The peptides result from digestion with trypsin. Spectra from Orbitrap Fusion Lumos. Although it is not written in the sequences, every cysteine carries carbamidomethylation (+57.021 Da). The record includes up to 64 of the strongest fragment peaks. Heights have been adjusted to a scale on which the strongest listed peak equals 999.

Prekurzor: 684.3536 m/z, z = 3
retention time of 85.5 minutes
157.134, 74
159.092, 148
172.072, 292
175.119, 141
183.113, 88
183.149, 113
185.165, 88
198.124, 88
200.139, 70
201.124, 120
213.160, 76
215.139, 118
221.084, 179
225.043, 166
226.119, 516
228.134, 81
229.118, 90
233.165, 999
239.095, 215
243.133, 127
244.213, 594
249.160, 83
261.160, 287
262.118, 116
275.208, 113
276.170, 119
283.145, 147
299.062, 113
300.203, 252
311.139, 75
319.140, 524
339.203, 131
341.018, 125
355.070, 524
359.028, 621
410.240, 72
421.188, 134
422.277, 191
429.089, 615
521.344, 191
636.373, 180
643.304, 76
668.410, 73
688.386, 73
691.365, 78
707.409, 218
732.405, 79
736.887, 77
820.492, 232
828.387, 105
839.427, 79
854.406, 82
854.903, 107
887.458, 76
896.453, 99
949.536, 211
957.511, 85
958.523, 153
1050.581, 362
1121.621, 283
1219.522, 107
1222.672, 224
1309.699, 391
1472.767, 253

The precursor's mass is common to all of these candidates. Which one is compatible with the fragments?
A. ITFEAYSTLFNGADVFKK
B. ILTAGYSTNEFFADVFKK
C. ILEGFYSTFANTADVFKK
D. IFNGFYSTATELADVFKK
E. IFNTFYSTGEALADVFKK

Candidate D: IFNGFYSTATELADVFKK. The b and y ion matches total 6 for A, 5 for B, 5 for C, 14 for D and 7 for E.

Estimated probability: 99%
Ion assignments: y2 = 275.208 | y3 = 422.277 | y4 = 521.344 | y5 = 636.373 | y6 = 707.409 | y7 = 820.492 | y8 = 949.536 | y9 = 1050.581 | y10 = 1121.621 | y11 = 1222.672 | y12 = 1309.699 | y13 = 1472.767 | y13(2+) = 736.887 | b2 = 261.160 | a2 = 233.165 | FNG internal = 319.140